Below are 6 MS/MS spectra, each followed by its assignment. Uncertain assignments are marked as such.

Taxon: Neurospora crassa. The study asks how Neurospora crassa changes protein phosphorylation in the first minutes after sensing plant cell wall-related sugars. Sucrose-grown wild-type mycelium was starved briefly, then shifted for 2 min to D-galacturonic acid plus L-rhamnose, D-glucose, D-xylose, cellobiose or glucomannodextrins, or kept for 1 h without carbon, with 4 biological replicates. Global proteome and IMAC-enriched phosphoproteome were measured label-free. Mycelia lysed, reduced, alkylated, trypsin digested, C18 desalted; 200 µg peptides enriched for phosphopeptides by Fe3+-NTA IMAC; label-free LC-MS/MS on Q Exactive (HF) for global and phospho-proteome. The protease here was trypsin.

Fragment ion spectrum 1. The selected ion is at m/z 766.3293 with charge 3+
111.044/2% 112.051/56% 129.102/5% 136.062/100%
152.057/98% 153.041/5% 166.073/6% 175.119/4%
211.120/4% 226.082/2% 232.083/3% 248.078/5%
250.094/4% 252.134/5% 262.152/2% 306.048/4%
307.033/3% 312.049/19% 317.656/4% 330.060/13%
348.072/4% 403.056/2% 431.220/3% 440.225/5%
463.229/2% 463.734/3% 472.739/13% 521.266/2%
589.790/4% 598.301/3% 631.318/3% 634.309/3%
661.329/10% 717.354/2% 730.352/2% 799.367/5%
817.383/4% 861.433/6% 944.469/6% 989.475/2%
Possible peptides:
1) ARPDHGLNT(ph)PATASS(ph)PTSNSR [moderate, 80%]
2) ARPDHGLNT(ph)PATAS(ph)SPTSNSR [very low, 15%]
Labelled peaks (first sequence): y1 (175.119), b2-NH3 (211.120), y2 (262.152), b6 2+ (317.656), b8 2+ (431.220), b4 (440.225), y4 (463.229), b9-H3PO4 2+ (472.739), b10-H3PO4 2+ (521.266), b6 (634.309), y6 (661.329), y8-H3PO4 (817.383), b8 (861.433), b9-H3PO4 (944.469), y10-H3PO4 (989.475)

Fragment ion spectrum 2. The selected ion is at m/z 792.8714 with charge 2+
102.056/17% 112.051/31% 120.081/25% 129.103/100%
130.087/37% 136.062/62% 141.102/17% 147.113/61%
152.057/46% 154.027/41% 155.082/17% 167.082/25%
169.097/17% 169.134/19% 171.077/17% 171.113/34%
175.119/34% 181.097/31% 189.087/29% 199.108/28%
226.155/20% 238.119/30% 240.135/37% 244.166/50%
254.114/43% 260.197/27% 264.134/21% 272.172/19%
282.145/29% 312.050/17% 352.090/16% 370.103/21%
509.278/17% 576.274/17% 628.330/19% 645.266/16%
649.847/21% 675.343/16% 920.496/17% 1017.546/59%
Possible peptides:
1) STT(ph)PTPTTTEDLLK [high, 85%]
2) anything else [very low, 15%]
Share of listed intensity explained: 37% | Backbone bonds with an ion: 6 of 13
Labelled peaks: imm E (102.056), y1-H2O (129.103), y1-NH3 (130.087), y1 (147.113), b2-H2O (171.077), b2 (189.087), y2 (260.197), b3-H2O (352.090), b3 (370.103), y9 2+ (509.278), y12-H3PO4 2+ (649.847), y8 (920.496), y9 (1017.546)

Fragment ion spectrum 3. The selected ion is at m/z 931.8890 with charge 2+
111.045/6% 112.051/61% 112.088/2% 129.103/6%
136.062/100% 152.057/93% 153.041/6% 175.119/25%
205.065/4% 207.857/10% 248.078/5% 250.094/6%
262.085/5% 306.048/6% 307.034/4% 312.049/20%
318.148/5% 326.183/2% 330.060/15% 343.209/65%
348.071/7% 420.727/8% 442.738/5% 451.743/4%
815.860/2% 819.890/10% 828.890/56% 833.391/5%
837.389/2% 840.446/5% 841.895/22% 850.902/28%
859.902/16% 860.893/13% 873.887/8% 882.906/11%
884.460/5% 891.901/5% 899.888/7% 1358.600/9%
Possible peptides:
1) GM(ox)GATSASSDGSGRTT(ph)PAR [low, 55%]
2) GM(ox)GATSASSDGS(ph)GRTTPAR [very low, 10%]
3) GM(ox)GATSASSDGSGRT(ph)TPAR [very low, 10%]
4) GM(ox)GATSASS(ph)DGSGRTTPAR [very low, 5%]
5) anything else [very low, 20%]
Labelled peaks (first sequence): imm R-NH3 (112.088), y1 (175.119), b2 (205.065), b3 (262.085), y3-NH3 (326.183), y3 (343.209), y9-H3PO4 2+ (442.738), p-H3PO4 2+ (882.906), y9-H3PO4 (884.460), p-CH4SO 2+ (899.888)

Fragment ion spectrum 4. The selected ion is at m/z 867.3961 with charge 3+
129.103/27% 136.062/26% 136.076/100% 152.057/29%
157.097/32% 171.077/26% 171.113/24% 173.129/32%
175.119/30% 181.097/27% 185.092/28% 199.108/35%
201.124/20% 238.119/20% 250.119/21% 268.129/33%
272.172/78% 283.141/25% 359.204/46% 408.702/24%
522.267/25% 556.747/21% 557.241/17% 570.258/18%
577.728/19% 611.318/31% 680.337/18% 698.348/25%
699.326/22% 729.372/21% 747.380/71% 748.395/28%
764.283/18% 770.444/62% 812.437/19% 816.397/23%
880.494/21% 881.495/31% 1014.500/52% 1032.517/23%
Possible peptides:
1) SPGQQLSPTSPTGYSPTS(ph)PQYSPR [high, 85%]
2) anything else [very low, 15%]
Share of listed intensity explained: 63% | Backbone bonds with an ion: 9 of 23
Labelled peaks: imm Y (136.076), a2 (157.097), internal PT-CO (171.113), internal LS-CO (173.129), y1 (175.119), internal PT-H2O (181.097), b2 (185.092), internal PT (199.108), internal LS (201.124), y2 (272.172), internal PGQ (283.141), y3 (359.204), y7-H3PO4 2+ (408.702), y4 (522.267), y9 2+ (556.747), b6 (611.318), b7-H2O (680.337), b7 (698.348), y6-H2O (729.372), y6 (747.380), y7-H3PO4 (816.397), y9-H3PO4 (1014.500)

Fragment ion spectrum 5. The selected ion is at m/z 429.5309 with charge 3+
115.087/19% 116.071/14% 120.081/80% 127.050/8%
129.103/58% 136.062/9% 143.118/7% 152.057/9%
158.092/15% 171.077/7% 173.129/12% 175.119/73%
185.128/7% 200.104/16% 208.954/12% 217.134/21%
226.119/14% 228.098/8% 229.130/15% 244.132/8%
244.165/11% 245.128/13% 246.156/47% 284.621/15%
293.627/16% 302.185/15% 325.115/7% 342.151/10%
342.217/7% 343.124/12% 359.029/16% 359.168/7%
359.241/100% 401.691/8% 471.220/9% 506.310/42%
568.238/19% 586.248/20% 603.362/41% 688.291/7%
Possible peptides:
1) GS(ph)TDKDPFLAR [high, 90%]
2) GST(ph)DKDPFLAR [very low, 5%]
Share of listed intensity explained: 68% | Backbone bonds with an ion: 5 of 10
Labelled peaks (first sequence): imm F (120.081), b2-H3PO4 (127.050), y1-NH3 (158.092), y1 (175.119), internal LA (185.128), internal PF-CO (217.134), b3-H3PO4 (228.098), y2-NH3 (229.130), internal DK (244.132), internal PF (245.128), y2 (246.156), b6-H3PO4 2+ (293.627), y5 2+ (302.185), b7-H3PO4 2+ (342.151), y3-NH3 (342.217), b4-H3PO4 (343.124), y3 (359.241), b5-H3PO4 (471.220), y4 (506.310), b6-H3PO4 (586.248), y5 (603.362)

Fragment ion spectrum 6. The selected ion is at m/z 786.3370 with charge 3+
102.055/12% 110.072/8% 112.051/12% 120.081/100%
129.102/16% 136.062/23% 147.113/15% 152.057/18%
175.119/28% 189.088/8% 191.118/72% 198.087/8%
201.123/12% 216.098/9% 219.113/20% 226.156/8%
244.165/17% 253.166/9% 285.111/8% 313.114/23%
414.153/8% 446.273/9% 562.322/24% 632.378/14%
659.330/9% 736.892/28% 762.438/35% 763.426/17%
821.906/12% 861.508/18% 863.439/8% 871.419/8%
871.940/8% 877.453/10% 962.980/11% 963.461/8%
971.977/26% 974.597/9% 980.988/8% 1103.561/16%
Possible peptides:
1) AFGGS(ph)VSSGSRT(ph)PENMSVASLR [very low, 10%]
2) AFGGS(ph)VS(ph)SGSRTPENMSVASLR [very low, 10%]
3) AFGGSVS(ph)SGSRT(ph)PENMSVASLR [very low, 10%]
4) AFGGSVSS(ph)GSRT(ph)PENMSVASLR [very low, 10%]
5) anything else [low, 60%]
Labelled peaks (first sequence): imm E (102.055), imm F (120.081), y1 (175.119), a2 (191.118), internal SL (201.123), b2 (219.113), y4 (446.273), y6 (632.378), y7 (763.426), y8 (877.453), y10 (1103.561)